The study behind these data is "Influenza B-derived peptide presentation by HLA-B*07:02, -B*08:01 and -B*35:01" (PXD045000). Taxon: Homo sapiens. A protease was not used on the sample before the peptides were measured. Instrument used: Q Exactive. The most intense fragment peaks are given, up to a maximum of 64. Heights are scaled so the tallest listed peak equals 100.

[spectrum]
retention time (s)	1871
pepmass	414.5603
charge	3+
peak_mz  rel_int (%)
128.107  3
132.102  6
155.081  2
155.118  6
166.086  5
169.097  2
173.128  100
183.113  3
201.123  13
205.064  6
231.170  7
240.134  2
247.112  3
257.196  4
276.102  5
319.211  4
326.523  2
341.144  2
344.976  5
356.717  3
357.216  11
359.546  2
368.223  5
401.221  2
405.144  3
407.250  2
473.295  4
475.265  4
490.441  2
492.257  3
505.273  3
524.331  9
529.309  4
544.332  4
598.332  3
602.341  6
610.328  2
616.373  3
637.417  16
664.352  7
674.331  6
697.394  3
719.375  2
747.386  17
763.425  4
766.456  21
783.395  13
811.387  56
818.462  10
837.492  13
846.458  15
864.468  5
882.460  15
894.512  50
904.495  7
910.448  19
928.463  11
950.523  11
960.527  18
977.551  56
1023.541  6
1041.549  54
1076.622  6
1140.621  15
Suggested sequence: TVM(+15.99)GAELRHVL, possible, 50%; alternatively TVM(+15.99)GAEIRHVL, possible, 50%
The I/L forms fit the peaks equally well.
Observed mass: 1240.659 Da
Interpreted peaks, taking the likeliest candidate: 132.102 -> y1 | 173.128 -> a2 | 183.113 -> b2-H2O | 201.123 -> b2 | 205.064 -> int. M(+15.99)G | 231.170 -> y2 | 247.112 -> int. VM(+15.99) | 276.102 -> int. M(+15.99)GA | 319.211 -> y5^2+ | 405.144 -> int. M(+15.99)GAE | 407.250 -> int. LRH | 524.331 -> y4 | 637.417 -> y5 | 766.456 -> y6 | 837.492 -> y7 | 894.512 -> y8 | 977.551 -> y9-CH4SO | 1023.541 -> y9-H2O | 1041.549 -> y9 | 1076.622 -> y10-CH4SO | 1140.621 -> y10